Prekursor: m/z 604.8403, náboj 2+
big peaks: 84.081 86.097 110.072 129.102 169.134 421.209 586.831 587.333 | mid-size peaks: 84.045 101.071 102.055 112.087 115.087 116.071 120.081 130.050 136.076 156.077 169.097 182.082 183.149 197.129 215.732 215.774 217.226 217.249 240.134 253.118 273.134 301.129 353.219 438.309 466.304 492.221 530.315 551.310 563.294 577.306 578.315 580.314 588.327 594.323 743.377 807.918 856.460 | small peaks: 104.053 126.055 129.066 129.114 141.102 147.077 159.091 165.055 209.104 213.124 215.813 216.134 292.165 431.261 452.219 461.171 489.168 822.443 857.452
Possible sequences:
1. (-17.03)-QLKIYKSSKM (prob. 99%)
Formula: C55H93N13O15S | Theoretical neutral mass: 1207.6635 Da | Precursor mass error: +2.1 ppm | Intensity explained: 24% | Protein match: Catalase (HERILL_LOCUS5383, A0A7R8UKG1) | Protein positions: 496-505 | Observed mass: 1207.666 Da | Order not fixed by the main ion series: Q1-K3, S7-K9
Matched peaks:
84.045: a1
84.081: K-17 immonium
86.097: L/I immonium
101.071: Q immonium
104.053: M immonium
136.076: Y immonium
197.129: a2
353.219: b3
438.309: a4
452.219: y4
466.304: b4
530.315: b9^2
580.314: y5
743.377: y6
856.460: y7

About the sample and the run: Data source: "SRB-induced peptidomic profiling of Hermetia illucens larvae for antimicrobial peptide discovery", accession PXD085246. The sample is from Hermetia illucens. Whole larvae collected 24 h after injection were ground in liquid nitrogen and lysed in 8 M urea with protease inhibitor, sonicated and centrifuged; peptides were collected by ultrafiltration and analysed by EASY-nLC 1200 nanoLC-MS/MS on a Q Exactive HF-X. These peptides were analyzed without prior protease digestion. The measurements used Q Exactive HF-X as the mass spectrometer and HCD for fragmentation.